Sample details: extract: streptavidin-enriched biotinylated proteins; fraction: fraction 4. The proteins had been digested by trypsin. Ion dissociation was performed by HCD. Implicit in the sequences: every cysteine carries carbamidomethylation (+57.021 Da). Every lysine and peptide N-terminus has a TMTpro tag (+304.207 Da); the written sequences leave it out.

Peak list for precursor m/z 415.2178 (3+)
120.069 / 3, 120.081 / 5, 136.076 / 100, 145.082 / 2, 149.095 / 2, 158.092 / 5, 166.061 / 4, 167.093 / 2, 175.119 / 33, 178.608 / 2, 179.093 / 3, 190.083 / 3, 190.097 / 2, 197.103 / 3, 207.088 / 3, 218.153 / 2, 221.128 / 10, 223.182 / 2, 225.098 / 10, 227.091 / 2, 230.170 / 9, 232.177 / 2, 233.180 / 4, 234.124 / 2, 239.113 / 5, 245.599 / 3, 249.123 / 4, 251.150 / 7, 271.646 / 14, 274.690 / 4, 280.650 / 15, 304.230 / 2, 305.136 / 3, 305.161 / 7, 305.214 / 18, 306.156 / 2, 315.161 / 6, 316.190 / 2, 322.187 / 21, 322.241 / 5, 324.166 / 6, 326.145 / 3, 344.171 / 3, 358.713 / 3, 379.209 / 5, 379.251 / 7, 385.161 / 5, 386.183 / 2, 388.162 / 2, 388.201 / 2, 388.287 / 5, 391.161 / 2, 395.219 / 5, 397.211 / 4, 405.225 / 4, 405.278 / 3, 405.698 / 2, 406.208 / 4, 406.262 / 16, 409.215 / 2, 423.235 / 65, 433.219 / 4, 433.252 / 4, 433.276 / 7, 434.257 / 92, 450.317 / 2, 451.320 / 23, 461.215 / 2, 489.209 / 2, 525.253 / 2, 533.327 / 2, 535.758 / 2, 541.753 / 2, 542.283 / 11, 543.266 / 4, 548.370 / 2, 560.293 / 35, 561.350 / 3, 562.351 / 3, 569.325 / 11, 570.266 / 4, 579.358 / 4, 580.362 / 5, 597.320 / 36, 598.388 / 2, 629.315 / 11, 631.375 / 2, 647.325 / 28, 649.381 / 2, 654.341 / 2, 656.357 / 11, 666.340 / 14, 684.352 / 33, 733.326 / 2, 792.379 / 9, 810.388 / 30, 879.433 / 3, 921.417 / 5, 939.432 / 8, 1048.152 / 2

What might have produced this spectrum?
EYSHTFR
Match confidence: firm
Other candidates: none found

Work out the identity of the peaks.
175.119 -> y1 +R; 322.187 -> y2 +F; 423.235 -> y3 +T; 560.293 -> y4 +H; 280.650 -> y4++; 647.325 -> y5 +S; 324.166 -> y5++; 810.388 -> y6 +Y; 405.698 -> y6++; 434.257 -> b1 +E; 597.320 -> b2 +Y; 684.352 -> b3 +S; 158.092 -> y1-NH3; 305.161 -> y2-NH3; 405.225 -> y3-H2O; 406.208 -> y3-NH3; 542.283 -> y4-H2O; 543.266 -> y4-NH3; 271.646 -> y4-H2O++; 629.315 -> y5-H2O; 315.161 -> y5-H2O++; 792.379 -> y6-H2O; 666.340 -> b3-H2O; 406.262 -> a1; 569.325 -> a2; 656.357 -> a3; 409.215 -> p-H2O+++; 197.103 -> internal SH-CO; 207.088 -> internal SH-H2O; 221.128 -> internal TF-CO; 225.098 -> internal SH; 239.113 -> internal HT; 249.123 -> internal TF; 326.145 -> internal SHT; 386.183 -> internal HTF; 388.162 -> internal YSH; 489.209 -> internal YSHT; 120.081 -> imm. F; 136.076 -> imm. Y; 305.214 -> tag ion